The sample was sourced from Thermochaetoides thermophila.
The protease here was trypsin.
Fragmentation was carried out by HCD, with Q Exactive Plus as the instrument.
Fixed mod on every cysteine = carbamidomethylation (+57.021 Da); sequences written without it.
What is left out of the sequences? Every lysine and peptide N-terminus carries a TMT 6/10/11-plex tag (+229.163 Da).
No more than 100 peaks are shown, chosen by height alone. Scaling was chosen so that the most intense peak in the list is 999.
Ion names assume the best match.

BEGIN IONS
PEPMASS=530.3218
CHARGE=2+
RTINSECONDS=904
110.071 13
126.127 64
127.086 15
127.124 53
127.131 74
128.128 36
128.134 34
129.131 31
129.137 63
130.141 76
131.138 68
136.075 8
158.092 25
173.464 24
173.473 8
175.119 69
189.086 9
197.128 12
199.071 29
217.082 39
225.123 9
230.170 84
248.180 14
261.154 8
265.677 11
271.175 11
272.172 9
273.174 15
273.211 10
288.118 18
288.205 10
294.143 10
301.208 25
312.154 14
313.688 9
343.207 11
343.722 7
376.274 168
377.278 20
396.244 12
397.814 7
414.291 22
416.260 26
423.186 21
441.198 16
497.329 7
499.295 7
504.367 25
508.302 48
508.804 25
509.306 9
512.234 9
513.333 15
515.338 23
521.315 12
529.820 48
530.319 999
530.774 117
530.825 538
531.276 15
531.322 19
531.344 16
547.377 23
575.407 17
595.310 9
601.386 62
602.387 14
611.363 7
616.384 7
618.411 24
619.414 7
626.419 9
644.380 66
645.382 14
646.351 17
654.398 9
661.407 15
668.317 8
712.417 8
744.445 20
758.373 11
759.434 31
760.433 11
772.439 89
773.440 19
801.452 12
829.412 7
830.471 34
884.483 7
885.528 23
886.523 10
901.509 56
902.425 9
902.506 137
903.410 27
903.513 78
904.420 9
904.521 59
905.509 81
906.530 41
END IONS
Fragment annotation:
175.119 y1
288.205 y2
416.260 y3
646.351 y5
759.434 y6
301.208 b1
414.291 b2
515.338 b3
644.380 b4
772.439 b5
885.528 b6
158.092 y1-NH3
271.175 y2-NH3
497.329 b3-H2O
273.211 a1
616.384 a4
744.445 a5
521.315 parent-H2O 2+
530.319 parent 2+
230.170 cleaved tag
126.127 reporter
127.124 reporter
127.131 reporter
128.128 reporter
128.134 reporter
129.131 reporter
129.137 reporter
130.141 reporter
131.138 reporter
530.825 parent 2+ iso1
531.322 parent 2+ iso2
645.382 b4 iso1
760.433 y6 iso1
773.440 b5 iso1
886.523 b6 iso1
Candidate: ALTEQLR (confidence 99%)
Modifications: only the fixed ones | Monoisotopic mass: 1058.6287 Da | Mass error: +0.3 ppm | Matched intensity: 62% | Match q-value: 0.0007 | Species: Chaetomium thermophilum | Observed mass: 1058.629 Da | Order not shown by the fragments: none